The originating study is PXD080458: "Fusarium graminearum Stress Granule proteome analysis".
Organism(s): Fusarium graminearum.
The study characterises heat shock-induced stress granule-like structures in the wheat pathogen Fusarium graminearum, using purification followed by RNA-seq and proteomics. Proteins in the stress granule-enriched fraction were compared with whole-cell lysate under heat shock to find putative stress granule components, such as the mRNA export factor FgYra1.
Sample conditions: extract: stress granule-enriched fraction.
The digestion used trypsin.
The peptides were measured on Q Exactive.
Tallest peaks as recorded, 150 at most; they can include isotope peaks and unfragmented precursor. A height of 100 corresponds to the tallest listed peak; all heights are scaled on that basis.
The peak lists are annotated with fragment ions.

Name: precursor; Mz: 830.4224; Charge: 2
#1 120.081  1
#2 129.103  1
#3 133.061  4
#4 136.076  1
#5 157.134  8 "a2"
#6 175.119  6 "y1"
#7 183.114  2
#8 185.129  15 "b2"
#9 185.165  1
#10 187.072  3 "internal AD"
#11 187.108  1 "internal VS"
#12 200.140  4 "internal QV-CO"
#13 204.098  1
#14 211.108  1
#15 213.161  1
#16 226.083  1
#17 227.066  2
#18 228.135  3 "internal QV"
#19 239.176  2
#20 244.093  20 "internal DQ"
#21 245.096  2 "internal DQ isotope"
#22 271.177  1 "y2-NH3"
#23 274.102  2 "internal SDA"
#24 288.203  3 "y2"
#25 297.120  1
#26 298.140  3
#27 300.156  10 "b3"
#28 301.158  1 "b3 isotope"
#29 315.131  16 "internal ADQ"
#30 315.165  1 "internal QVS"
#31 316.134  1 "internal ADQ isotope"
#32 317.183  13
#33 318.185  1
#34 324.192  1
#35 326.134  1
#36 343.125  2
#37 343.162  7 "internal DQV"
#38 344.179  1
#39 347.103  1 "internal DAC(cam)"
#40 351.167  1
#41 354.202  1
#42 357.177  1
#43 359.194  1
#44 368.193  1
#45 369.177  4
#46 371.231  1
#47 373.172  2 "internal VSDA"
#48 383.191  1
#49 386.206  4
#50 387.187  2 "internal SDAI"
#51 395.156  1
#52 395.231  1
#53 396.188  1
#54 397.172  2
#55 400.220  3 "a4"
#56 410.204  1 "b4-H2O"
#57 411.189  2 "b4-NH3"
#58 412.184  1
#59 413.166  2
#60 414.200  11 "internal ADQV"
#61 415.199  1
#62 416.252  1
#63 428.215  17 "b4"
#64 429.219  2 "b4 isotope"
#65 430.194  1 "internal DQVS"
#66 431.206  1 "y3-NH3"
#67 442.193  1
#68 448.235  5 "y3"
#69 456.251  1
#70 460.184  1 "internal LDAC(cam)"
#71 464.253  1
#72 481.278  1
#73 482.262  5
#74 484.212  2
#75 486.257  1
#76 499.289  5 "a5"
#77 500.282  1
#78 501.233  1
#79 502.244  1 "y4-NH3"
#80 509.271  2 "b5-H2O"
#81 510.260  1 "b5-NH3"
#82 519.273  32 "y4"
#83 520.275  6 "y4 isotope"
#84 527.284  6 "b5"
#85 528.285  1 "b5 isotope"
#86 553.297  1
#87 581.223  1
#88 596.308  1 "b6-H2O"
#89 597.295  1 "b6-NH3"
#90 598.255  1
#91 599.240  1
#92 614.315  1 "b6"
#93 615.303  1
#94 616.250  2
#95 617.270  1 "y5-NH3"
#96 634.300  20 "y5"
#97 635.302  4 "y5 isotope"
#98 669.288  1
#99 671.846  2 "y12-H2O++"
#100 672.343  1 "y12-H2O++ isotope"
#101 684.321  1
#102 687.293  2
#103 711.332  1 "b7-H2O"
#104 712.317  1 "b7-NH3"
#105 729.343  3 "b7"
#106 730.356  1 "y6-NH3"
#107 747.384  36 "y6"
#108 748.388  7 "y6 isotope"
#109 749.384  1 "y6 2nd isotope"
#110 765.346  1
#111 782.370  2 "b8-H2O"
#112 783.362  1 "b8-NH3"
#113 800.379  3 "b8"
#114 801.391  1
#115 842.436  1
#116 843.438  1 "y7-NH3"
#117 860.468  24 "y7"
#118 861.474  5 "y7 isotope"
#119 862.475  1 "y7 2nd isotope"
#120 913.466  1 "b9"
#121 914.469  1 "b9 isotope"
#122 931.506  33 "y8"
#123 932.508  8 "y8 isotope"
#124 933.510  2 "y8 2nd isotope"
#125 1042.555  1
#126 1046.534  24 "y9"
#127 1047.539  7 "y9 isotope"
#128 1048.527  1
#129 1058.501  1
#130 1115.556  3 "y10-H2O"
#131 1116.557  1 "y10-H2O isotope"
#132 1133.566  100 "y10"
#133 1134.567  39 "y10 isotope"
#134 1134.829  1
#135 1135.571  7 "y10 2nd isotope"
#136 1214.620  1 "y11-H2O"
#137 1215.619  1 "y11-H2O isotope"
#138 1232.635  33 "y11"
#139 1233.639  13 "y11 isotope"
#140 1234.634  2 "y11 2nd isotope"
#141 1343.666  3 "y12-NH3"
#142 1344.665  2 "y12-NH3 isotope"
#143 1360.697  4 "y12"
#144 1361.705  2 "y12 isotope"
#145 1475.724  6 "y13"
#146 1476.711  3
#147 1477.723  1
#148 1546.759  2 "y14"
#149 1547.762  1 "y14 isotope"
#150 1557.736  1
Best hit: IADQVSDAILDAC(cam)LR, 99%
PTMs: carbamidomethylation on C13; Molecular formula: C69H118N20O25S; Theoretical neutral mass: 1658.8298 Da; Matched intensity: 85%; Cleavages seen: 14 of 14; Species: Gibberella zeae; Measured neutral mass: 1658.830 Da; Order taken from the database: none